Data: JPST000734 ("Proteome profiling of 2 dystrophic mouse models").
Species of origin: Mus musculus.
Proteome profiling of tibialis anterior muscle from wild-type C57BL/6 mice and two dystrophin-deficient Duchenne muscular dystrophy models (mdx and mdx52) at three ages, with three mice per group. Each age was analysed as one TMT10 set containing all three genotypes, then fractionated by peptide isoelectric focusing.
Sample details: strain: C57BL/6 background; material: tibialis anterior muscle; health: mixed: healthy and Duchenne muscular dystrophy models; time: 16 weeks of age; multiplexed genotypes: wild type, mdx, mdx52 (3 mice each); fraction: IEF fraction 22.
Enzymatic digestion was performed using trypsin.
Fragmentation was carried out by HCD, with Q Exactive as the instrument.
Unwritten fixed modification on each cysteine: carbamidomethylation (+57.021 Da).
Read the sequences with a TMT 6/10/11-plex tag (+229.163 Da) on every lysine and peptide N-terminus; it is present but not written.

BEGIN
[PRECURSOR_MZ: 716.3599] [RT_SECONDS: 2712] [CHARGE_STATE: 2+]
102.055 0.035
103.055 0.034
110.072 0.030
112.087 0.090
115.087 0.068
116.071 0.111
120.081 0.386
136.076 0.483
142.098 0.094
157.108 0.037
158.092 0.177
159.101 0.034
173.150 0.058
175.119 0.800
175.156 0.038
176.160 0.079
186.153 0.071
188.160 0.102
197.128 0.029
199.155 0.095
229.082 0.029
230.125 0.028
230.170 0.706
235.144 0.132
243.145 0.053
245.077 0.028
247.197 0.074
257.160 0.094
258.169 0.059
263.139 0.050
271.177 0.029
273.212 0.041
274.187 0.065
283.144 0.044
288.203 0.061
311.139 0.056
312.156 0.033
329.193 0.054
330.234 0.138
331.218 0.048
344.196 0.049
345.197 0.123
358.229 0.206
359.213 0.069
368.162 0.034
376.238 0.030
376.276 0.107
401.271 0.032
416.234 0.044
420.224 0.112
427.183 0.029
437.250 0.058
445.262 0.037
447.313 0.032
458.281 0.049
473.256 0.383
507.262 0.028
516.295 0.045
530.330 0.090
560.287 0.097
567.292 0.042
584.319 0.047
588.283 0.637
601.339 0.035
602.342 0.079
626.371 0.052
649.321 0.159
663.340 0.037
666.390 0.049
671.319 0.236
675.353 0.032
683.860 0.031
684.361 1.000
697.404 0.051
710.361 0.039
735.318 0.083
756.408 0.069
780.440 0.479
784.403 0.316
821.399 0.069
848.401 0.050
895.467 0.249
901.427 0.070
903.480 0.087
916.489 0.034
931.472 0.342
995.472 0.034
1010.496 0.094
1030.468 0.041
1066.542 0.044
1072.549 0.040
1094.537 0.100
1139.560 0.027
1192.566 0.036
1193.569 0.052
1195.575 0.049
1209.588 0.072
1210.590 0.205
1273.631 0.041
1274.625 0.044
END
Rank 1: QDDM(ox)LFYVR
Confidence: very strong, 99%
Other candidates: none
Molecular formula: C61[13C]4H99N14[15N]O19S
Monoisotopic mass: 1430.7067 Da
Bonds covered: 8 of 8
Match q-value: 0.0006
Identified fragments: 684.36: parent-CH4SO++ | 175.12: y1 | 230.17: whole tag | 588.28: b3 | 136.08: imm(Y) | 780.44: y6-CH4SO | 120.08: imm(F) | 473.26: b2 | 931.47: b6-CH4SO | 784.40: b5-CH4SO | 895.47: y7-CH4SO | 671.32: b4-CH4SO | 358.23: b1 | 158.09: y1-NH3 | 330.23: a1 | 420.22: y3-NH3 | 1094.54: b7-CH4SO | 560.29: a3 | 257.16: y2-NH3 | 1010.50: y8-CH4SO | 112.09: imm(R-NH3) | 735.32: b4 | 274.19: y2 | 437.25: y3 | 697.40: y5 | 848.40: b5 | 584.32: y4 | 567.29: y4-NH3 | 157.11: y1-H2O | 445.26: a2 | 995.47: b6